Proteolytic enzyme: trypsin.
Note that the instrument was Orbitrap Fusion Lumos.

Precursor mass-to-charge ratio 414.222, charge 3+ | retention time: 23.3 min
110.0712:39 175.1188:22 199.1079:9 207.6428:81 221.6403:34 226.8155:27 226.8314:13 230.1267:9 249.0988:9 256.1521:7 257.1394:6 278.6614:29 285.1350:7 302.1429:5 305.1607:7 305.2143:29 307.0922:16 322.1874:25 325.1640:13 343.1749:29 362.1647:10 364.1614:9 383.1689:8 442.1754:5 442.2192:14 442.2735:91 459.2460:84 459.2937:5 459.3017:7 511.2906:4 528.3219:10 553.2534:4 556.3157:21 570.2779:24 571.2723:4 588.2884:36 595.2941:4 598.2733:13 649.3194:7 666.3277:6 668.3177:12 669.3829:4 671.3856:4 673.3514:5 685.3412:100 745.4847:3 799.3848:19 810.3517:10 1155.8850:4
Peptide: (tmtpro)-HNPEHFR (prob. 0.99)
PTMs: a TMTpro tag on the N-terminus
Elemental formula: C49[13C]7H82N16[15N]2O14
Monoisotopic mass: 1239.6433 Da
Explained intensity: 70%
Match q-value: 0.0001
What each peak is: imm. H (110.0712), y1 (175.1188), b1++ (221.6403), y3++ (230.1267), internal HF-CO (257.1394), b2++ (278.6614), internal HF (285.1350), y2-NH3 (305.1607), whole tag (305.2143), y2 (322.1874), y5++ (343.1749), internal PEH (364.1614), y3-NH3 (442.2192), b1 (442.2735), y3 (459.2460), a2 (528.3219), b2 (556.3157), y4-H2O (570.2779), y4 (588.2884), y5-NH3 (668.3177), y5 (685.3412), y6 (799.3848)